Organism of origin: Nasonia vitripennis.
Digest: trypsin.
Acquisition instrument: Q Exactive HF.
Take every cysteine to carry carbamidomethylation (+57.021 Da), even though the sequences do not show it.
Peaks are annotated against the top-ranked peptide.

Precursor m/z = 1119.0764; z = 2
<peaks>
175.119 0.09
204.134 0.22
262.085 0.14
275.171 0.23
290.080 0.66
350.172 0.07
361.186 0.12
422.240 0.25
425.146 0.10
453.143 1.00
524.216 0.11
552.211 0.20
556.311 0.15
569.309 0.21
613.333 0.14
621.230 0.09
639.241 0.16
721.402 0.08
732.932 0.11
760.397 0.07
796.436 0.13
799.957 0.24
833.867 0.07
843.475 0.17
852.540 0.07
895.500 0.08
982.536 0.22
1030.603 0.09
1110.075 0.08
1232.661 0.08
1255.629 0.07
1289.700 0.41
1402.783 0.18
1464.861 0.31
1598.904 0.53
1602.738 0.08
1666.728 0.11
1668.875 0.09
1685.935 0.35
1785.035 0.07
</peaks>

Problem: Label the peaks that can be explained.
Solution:
mz,ion
204.134,y2
275.171,y3
422.240,y4
569.309,y5
796.436,y7
895.500,y8
982.536,y9
1289.700,y12
1402.783,y13
1598.904,y15
799.957,y15++
1685.935,y16
843.475,y16++
290.080,b2
453.143,b3
552.211,b4
639.241,b5
1255.629,b11
621.230,b5-H2O
262.085,a2
425.146,a3
524.216,a4
1110.075,parent-H2O++
350.172,YVS internal

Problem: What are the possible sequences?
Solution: CEYVSPVIGLHSVNIFFAGK [firm, 99%]

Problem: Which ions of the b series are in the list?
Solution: b2, b3, b4, b5 and b11.